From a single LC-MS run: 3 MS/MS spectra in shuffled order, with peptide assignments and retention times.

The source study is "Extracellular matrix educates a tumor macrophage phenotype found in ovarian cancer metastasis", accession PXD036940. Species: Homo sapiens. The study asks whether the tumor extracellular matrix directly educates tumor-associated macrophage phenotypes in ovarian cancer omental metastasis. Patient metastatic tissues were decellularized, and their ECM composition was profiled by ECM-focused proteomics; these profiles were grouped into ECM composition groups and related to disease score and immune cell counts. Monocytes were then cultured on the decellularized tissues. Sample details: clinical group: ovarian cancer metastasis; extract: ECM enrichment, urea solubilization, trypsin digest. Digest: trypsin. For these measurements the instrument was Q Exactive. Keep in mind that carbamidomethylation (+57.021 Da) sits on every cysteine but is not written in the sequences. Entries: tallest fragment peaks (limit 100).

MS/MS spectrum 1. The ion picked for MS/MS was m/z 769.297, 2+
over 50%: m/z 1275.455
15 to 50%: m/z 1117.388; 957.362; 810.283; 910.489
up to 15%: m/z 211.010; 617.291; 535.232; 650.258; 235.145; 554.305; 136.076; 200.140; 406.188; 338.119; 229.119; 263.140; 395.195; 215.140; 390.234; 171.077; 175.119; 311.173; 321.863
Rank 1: VYGTCFCDQ(deam)ACR
How sure: high, 99%
Peaks accounted for: y1+ at 175.119, y3+ at 406.188, y4+ at 535.232, y5+ at 650.258, y6+ at 810.283, y7+ at 957.362, y8+ at 1117.388, y10+ at 1275.455, b2+ at 263.140, a2+ at 235.145, imm Y at 136.076
Retention time: 55.1 min

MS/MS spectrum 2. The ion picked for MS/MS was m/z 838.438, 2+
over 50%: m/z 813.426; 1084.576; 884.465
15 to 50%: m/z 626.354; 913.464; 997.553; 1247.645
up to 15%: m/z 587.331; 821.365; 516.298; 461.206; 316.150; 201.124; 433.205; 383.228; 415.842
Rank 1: ISIDYSLAPEAPFPR
How sure: high, 99%
Peaks accounted for: y4+ at 516.298, y5+ at 587.331, y7+ at 813.426, y8+ at 884.465, y9+ at 997.553, y10+ at 1084.576, y11+ at 1247.645, b2+ at 201.124, int SID at 316.150
Retention time: 98.0 min

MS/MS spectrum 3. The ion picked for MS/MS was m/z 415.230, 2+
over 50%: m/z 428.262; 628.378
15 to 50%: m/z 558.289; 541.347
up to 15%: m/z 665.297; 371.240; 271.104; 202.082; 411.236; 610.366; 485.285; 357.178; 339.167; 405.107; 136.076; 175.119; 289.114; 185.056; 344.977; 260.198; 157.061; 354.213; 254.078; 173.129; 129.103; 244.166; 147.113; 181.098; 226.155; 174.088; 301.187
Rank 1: SNSIGPVR
How sure: high, 99%
Peaks accounted for: y1+ at 175.119, y3+ at 371.240, y4+ at 428.262, y5+ at 541.347, y6+ at 628.378, b2+ at 202.082, b3+ at 289.114, y3-NH3+ at 354.213, y4-NH3+ at 411.236, y6-H2O+ at 610.366, b2-NH3+ at 185.056, b3-H2O+ at 271.104, a2+ at 174.088
Retention time: 32.5 min